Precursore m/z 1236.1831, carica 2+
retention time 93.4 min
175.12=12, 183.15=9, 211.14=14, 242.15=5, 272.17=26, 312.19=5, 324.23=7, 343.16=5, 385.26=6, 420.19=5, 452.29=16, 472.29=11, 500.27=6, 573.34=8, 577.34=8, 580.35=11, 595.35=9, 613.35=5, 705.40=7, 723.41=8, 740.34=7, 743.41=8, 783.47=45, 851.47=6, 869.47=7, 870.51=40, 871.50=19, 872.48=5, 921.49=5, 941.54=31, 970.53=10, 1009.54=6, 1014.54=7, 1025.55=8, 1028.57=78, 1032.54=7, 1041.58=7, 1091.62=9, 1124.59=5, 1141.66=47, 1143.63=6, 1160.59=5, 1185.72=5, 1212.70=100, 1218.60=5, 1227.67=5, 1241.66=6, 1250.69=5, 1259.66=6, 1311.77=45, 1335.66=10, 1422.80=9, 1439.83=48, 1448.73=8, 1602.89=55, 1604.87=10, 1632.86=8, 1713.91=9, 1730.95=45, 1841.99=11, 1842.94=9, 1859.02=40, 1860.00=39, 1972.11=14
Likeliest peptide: TSTPLLQQYQVALSASPLTSLPR, very high
Elemental formula: C110H183N29O35
Mass error: +3.4 ppm
Matched intensity: 81%
Bonds covered: 18 of 22
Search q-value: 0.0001
From protein: Chromodomain-helicase-DNA-binding protein 9 (CHD9, Q3L8U1)
Neutral mass: 2470.352 Da
Explained peaks: 175.12 (y1), 272.17 (y2), 385.26 (y3), 472.29 (y4), 573.34 (y5), 783.47 (y7), 870.51 (y8), 941.54 (y9), 1028.57 (y10), 1141.66 (y11), 1212.70 (y12), 1311.77 (y13), 1439.83 (y14), 1602.89 (y15), 1730.95 (y16), 1859.02 (y17), 1972.11 (y18), 1091.62 (y20++), 500.27 (b5), 613.35 (b6), 869.47 (b8), 1032.54 (b9), 1160.59 (b10), 1259.66 (b11), 1422.80 (y14-NH3), 1713.91 (y16-NH3), 1841.99 (y17-NH3), 921.49 (y17-NH3++), 595.35 (b6-H2O), 723.41 (b7-H2O), 851.47 (b8-H2O), 1014.54 (b9-H2O), 1241.66 (b11-H2O), 1227.67 (p-NH3++), 183.15 (PL-CO internal), 211.14 (PL internal), 242.15 (LQ internal), 312.19 (TPL internal), 324.23 (PLL internal), 343.16 (SASP internal), 420.19 (QQY internal), 452.29 (PLLQ internal), 580.35 (PLLQQ internal)

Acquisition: The sample comes from Homo sapiens. The sample: material: cells; extract: anti-Flag immunoprecipitation. Protein cleavage by trypsin. Instrument used: Q Exactive HF. Fragmentation used: HCD.